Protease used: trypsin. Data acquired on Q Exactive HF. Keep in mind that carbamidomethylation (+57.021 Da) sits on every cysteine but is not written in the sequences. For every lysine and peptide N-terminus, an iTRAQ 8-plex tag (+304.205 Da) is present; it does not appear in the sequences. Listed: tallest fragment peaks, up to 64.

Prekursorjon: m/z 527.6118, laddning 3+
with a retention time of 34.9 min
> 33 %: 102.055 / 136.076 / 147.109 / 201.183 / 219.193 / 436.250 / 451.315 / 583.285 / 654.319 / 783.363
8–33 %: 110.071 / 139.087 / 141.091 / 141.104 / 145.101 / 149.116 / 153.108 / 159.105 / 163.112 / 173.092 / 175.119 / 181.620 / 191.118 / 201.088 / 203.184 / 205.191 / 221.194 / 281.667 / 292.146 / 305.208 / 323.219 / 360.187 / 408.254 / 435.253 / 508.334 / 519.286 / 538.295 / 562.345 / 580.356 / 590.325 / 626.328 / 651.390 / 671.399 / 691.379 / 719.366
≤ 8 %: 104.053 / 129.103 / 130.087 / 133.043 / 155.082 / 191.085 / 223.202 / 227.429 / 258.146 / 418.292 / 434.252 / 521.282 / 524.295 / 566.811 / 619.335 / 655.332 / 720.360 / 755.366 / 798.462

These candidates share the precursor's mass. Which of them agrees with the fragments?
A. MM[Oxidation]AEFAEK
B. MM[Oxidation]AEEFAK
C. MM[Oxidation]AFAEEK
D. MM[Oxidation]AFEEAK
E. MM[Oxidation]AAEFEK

MM[Oxidation]AEFAEK, choice A.

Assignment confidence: 98%
Labelled peaks:
- E immonium, 102.06
- M immonium, 104.05
- intact tag, 305.21
- a1, 408.25
- b1, 436.25
- y1, 451.32
- b2-CH4SO, 519.29
- y2-H2O, 562.35
- y2, 580.36
- b2, 583.29
- b3-CH4SO, 590.33
- a3, 626.33
- y3, 651.39
- b3, 654.32
- b4-CH4SO, 719.37
- a4, 755.37
- b4, 783.36
- y4, 798.46